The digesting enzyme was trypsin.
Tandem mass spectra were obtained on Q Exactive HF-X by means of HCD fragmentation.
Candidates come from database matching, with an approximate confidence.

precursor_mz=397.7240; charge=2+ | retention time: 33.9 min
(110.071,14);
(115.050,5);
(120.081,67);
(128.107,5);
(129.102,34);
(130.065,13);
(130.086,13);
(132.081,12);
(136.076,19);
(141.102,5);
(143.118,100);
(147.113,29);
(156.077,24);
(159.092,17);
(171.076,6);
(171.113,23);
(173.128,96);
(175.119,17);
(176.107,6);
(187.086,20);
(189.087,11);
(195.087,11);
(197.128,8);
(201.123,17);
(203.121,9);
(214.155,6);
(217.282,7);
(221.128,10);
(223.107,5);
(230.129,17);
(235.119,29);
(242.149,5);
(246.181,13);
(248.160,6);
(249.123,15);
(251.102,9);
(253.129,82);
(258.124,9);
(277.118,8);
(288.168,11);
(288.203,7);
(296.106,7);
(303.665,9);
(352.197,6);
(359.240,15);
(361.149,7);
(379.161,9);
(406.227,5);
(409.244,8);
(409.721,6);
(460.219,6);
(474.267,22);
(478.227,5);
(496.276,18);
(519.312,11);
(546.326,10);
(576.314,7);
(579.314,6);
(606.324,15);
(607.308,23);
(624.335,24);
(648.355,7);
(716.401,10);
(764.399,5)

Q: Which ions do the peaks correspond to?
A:
y1-H2O	129.102
y1-NH3	130.086
Imm-Y	136.076
a2	143.118
y1	147.113
b2	171.113
y2	246.181
y5-H2O(2+)	303.665
QSY-H2O internal	361.149
QSY internal	379.161
y3	409.244
QSYV internal	478.227
y4	496.276
y5-H2O	606.324
y5-NH3	607.308
y5	624.335

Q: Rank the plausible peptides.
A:
* GLQSYVK (confidence 0.99)

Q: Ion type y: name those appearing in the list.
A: y1, y2, y3, y4 and y5.

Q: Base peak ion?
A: Peak at m/z 143.118, assigned a2: the first 2 residues (GL), charge 1+, minus CO.